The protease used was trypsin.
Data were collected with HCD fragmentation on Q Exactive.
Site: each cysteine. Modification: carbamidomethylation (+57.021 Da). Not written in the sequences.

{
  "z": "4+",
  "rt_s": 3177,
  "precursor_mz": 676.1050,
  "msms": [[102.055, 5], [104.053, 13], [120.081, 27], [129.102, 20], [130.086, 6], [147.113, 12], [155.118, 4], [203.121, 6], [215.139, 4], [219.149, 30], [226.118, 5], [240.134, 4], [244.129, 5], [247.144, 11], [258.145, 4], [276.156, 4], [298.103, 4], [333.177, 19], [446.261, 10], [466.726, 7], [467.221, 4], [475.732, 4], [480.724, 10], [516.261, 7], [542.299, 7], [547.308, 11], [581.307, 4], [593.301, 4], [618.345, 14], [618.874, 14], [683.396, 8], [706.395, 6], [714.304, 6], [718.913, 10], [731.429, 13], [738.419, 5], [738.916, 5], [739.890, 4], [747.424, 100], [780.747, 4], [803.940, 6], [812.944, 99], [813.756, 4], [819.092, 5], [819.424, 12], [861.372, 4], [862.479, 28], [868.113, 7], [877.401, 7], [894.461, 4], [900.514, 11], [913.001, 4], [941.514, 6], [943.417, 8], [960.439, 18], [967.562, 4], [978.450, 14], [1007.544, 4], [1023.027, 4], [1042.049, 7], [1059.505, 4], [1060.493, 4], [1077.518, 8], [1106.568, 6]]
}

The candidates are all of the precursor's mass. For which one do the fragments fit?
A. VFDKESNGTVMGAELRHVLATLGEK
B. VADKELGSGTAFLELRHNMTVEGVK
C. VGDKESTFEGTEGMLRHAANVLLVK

(A)
Series b and y, matched ions: 26 for A, 4 for B and 3 for C.

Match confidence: 0.99
Peak identities:
747.42 y14^2+
812.94 y15^2+
219.15 a2
862.48 y16^2+
120.08 Imm-F
129.10 y1-H2O
333.18 y3
960.44 b9-H2O
618.87 y11^2+
978.45 b9
618.35 y6
731.43 y7
104.05 Imm-M
819.42 y23^3+ iso1
147.11 y1
247.14 b2
547.31 y5
446.26 y4
480.72 b9-H2O^2+
718.91 y13^2+
1077.52 b10
683.40 y12^2+
877.40 b8
1042.05 y20^2+
542.30 y15^3+
868.11 y24^3+
941.51 y18^2+
803.94 y15-H2O^2+
1106.57 y21^2+
130.09 y1-NH3
244.13 DK internal
738.92 y14-NH3^2+
102.06 Imm-E
819.09 y23^3+
738.42 y14-H2O^2+
780.75 y22^3+
1060.49 b10-NH3
913.00 y17^2+
258.15 y2-H2O
276.16 y2
1059.51 b10-H2O
967.56 y9
215.14 TL internal